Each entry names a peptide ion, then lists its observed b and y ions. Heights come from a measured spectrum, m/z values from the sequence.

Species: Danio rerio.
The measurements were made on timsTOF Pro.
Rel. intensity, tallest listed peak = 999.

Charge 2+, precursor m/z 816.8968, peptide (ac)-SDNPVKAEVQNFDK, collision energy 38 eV
262.140	247	y2+
359.120	500	b3+
409.208	544	y3+
456.173	629	b4+
523.251	999	y4+
555.241	399	b5+
651.310	185	y5+
683.336	202	b6+
750.378	253	y6+
754.373	180	b7+
879.421	236	y7+
883.416	56	b8+
950.458	225	y8+
982.484	73	b9+
1078.553	225	y9+
1110.543	225	b10+
1177.621	62	y10+
1371.654	129	b12+

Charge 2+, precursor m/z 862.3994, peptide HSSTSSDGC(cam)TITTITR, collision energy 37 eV
225.098	905	b2+
276.167	923	y2+
389.251	396	y3+
413.178	773	b4+
490.298	999	y4+
500.210	434	b5+
587.242	528	b6+
591.346	792	y5+
702.269	923	b7+
704.430	905	y6+
805.478	170	y7+
965.508	584	y8+
1020.369	942	b10+
1022.530	189	y9+
1137.557	170	y10+
1234.500	716	b12+
1412.669	980	y13+
1499.701	189	y14+

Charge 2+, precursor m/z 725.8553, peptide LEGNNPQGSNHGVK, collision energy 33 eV
414.198	522	b4+
440.262	590	y4+
528.241	908	b5+
554.305	568	y5+
625.294	999	b6+
641.337	976	y6+
698.358	840	y7+
826.417	454	y8+
923.469	500	y9+

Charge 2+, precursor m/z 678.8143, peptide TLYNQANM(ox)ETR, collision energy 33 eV
215.139	661	b2+
276.167	594	y2+
492.245	985	b4+
620.304	891	b5+
737.325	999	y6+
865.383	918	y7+
979.426	540	y8+
1142.490	283	y9+

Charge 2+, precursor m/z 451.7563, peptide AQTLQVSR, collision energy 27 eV
361.219	101	y3+
489.278	82	y4+
542.293	202	b5+
602.362	192	y5+
703.410	999	y6+
728.394	834	b7+

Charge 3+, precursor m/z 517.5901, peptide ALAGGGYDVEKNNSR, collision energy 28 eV
374.191	547	y6++
376.194	330	y3+
423.725	469	y7++
481.239	408	y8++
490.237	304	y4+
562.770	808	y9++
591.281	191	y10++
618.332	452	y5+
619.792	999	y11++
648.302	96	y12++
683.821	712	y13++
688.826	478	b14++
705.320	96	b8+
747.374	469	y6+
846.443	434	y7+
961.470	469	y8+
1124.533	96	y9+
1366.635	469	y13+

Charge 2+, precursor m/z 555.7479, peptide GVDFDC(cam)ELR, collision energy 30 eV
272.124	190	b3+
288.203	390	y2+
417.246	695	y3+
419.193	561	b4+
577.276	619	y4+
692.303	190	y5+
839.372	247	y6+
936.377	86	b8+
954.399	999	y7+

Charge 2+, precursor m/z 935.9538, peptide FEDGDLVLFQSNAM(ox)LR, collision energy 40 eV
277.118	637	b2+
288.203	99	y2+
392.145	274	b3+
435.238	472	y3+
449.167	165	b4+
506.276	230	y4+
564.194	110	b5+
620.318	395	y5+
677.278	702	b6+
707.350	615	y6+
776.346	999	b7+
835.409	230	y7+
889.430	593	b8+
982.477	417	y8+
1036.499	241	b9+
1095.562	439	y9+
1164.557	505	b10+
1194.630	494	y10+
1307.714	110	y11+
1422.741	230	y12+

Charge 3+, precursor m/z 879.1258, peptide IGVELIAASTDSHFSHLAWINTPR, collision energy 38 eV
270.181	162	b3+
272.172	105	y2+
373.219	70	y3+
393.716	73	y6++
399.224	999	b4+
487.262	98	y4+
512.308	330	b5+
554.307	45	y9++
597.823	59	y10++
600.346	71	y5+
625.392	166	b6+
671.357	75	y11++
696.429	41	b7+
721.370	46	b14++
739.886	93	y12++
767.466	109	b8+
783.402	137	y13++
786.426	96	y6+
833.415	43	b16++
840.916	37	y14++
854.498	45	b9+
857.463	96	y7+
889.957	71	b17++
891.440	121	y15++
925.476	48	b18++
934.956	87	y16++
970.474	84	y17++
970.547	43	y8+
1005.993	75	y18++
1018.515	109	b19++
1062.535	103	y19++
1075.057	52	b20++
1107.606	43	y9+
1119.077	77	y20++
1132.079	73	b21++
1157.605	30	b12+
1183.598	77	y21++
1194.638	18	y10+
1231.129	48	b23++
1261.643	45	y23++
1341.706	36	y11+

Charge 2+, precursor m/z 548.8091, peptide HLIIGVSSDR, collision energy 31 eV
251.150	999	b2+
364.234	855	b3+
377.178	843	y3+
464.210	266	y4+
477.318	810	b4+
534.340	266	b5+
563.278	111	y5+
620.300	777	y6+
633.408	366	b6+
720.440	577	b7+
733.384	444	y7+
807.472	233	b8+
846.468	322	y8+
922.499	111	b9+
959.552	677	y9+

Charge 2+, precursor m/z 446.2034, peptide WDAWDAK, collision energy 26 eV
218.150	424	y2+
302.114	320	b2+
333.177	679	y3+
373.151	848	b3+
519.256	292	y4+
559.230	368	b4+
590.293	179	y5+
674.257	424	b5+
705.320	999	y6+